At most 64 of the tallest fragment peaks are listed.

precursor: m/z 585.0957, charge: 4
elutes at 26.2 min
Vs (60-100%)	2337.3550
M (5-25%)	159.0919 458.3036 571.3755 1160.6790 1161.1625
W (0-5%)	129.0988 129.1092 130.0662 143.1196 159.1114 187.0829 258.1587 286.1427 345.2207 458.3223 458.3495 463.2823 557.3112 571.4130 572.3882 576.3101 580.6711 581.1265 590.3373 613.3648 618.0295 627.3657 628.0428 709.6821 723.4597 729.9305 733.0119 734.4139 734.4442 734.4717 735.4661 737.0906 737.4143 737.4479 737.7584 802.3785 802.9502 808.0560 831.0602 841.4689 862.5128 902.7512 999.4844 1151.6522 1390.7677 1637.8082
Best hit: KGEEIVLRPEKPVQYIIIGR
Assignment confidence: 0.90
Next best: none found
PTMs: none | Molecular formula: C107H181N29O29 | Monoisotopic mass: 2336.3580 Da | Precursor mass error: -1.8 ppm | Intensity explained: 55% | Cleavages seen: 7 of 19 | Precursor neutral mass: 2336.354 Da
Identified fragments: y3 345.2207 | y4 458.3036 | y6 734.4442 | y7 862.5128 | y19^3 737.0906 | b8^2 463.2823 | b10 1151.6522 | b16^3 627.3657 | b13-NH3^2 729.9305 | prec 2337.3550

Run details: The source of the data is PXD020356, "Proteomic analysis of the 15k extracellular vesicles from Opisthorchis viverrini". Organism(s): Opisthorchis viverrini. Conditions of this sample: material: extracellular vesicles pelleting at 15,000 g (microvesicles); extract: EV cargo (luminal) proteins. Digestion enzyme: trypsin. For these measurements the instrument was TripleTOF 6600.